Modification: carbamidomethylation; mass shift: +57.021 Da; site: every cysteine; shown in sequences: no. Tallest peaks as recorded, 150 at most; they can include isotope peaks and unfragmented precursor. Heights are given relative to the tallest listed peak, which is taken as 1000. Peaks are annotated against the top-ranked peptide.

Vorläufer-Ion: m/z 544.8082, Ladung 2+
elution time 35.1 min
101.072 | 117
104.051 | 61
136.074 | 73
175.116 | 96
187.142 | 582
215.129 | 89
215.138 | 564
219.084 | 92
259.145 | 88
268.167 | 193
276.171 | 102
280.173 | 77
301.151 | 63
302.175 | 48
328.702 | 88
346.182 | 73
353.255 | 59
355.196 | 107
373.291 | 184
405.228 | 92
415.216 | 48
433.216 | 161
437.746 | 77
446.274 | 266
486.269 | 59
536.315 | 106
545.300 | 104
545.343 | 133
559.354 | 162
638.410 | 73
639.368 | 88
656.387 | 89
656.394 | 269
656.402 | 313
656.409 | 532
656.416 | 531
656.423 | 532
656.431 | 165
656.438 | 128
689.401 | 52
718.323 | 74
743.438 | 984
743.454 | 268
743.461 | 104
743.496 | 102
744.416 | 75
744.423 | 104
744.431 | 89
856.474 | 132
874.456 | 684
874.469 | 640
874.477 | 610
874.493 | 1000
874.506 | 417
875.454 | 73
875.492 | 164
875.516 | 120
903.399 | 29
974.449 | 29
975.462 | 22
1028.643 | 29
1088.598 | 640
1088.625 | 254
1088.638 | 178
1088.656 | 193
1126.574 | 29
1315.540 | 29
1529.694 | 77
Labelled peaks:
- 175.116: y1
- 276.171: y2
- 446.274: y4
- 559.354: y5
- 656.409: y6
- 328.702: y6^2
- 743.438: y7
- 874.477: y8
- 437.746: y8^2
- 215.138: b2
- 346.182: b3
- 433.216: b4
- 638.410: y6-18
- 856.474: y8-18
- 187.142: a2
- 268.167: internal PLG
- 355.196: internal SPLG
- 104.051: imm M
Hits:
  TLMSPLGITR: 0.99
Monoisotopic mass: 1087.6060 Da; Backbone bonds with an ion: 7 of 9; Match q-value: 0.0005; Residues whose order the peaks leave open: T1-L2, G7-I8

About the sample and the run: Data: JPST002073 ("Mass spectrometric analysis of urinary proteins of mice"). Source organism: Mus musculus. Mouse urinary proteins analysed by semiquantitative LC-MS/MS on a TripleTOF 5600. Digestion of the proteins employed trypsin. Spectrometer: TripleTOF 5600.